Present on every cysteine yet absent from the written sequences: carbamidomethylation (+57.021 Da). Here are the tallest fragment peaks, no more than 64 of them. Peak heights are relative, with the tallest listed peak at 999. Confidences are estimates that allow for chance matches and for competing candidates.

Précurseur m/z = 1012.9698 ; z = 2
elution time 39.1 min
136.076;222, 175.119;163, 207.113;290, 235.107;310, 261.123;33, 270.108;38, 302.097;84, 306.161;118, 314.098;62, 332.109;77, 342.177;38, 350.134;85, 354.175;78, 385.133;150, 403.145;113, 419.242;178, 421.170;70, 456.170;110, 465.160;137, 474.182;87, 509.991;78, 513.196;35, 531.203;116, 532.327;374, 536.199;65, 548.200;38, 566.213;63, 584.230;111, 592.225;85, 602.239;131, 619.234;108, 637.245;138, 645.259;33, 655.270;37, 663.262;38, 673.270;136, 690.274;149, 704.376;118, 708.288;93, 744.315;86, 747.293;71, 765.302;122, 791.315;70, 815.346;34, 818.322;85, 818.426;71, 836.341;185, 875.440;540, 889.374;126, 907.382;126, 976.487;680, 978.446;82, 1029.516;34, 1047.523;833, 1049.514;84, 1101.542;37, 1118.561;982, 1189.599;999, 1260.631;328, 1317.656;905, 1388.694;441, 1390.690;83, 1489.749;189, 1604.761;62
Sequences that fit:
1. AYADDTAGAAAATGNGDILMR (confidence 0.98)
Calculated monoisotopic mass: 2023.9269 Da
Precursor error: -0.9 ppm
Share of listed intensity explained: 83%
Bond coverage: 16 of 20
Neutral mass: 2023.925 Da
Order taken from the database: A1-Y2, A3-D4, G14-N15, G16-D17
Peak annotations: 1189.599: y12; 1118.561: y11; 1317.656: y14; 1047.523: y10; 976.487: y9; 875.440: y8; 1388.694: y15; 532.327: y4; 1260.631: y13; 235.107: b2; 207.113: a2; 136.076: imm. Y; 1489.749: y16; 836.341: b9; 419.242: y3; 175.119: y1; 690.274: b7-18; 637.245: b6; 465.160: internal YADD; 889.374: b10-18; 907.382: b10; 765.302: b8; 704.376: y6; 306.161: y2; 403.145: internal ADDT; 619.234: b6-18; 708.288: b7; 350.134: internal YAD; 302.097: internal ADD; 332.109: internal DDT; 747.293: b8-18; 421.170: b4; 536.199: b5; 314.098: internal DDT-18; 1604.761: y17; 1101.542: y11-17; 1029.516: y10-18

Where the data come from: The sample material stems from Homo sapiens. Fragmentation type: HCD.